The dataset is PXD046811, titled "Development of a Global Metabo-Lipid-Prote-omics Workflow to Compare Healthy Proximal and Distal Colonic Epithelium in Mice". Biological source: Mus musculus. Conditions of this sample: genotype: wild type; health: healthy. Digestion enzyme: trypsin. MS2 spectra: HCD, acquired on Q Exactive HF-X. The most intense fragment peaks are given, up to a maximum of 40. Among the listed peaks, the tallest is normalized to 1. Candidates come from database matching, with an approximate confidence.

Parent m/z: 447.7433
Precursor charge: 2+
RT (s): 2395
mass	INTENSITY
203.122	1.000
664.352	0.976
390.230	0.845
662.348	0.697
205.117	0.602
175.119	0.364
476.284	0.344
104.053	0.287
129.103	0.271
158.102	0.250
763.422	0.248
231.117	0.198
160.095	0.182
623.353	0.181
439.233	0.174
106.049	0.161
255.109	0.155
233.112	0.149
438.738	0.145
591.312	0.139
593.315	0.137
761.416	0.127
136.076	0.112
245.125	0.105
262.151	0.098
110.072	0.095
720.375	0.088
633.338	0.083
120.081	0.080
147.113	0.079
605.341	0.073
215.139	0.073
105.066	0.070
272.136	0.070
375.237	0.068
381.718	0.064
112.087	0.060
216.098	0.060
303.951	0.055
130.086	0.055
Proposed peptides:
1. DRFTISR (confidence 0.99)
Mods: none
Calculated mass: 893.4719 Da
Intensity explained: 33%
Bond coverage: 6 of 6
Neutral mass: 893.472 Da
Order not shown by the fragments: none
Peak labels: y6²⁺ 390.230, y1 175.119, y4 476.284, y5 623.353, precursor-NH3²⁺ 439.233, b2-NH3 255.109, precursor-H2O²⁺ 438.738, y2-NH3 245.125, y2 262.151, b6 720.375, b5 633.338, imm F 120.081, y5-H2O 605.341, b2 272.136, y3 375.237, y6-NH3²⁺ 381.718, imm R-NH3 112.087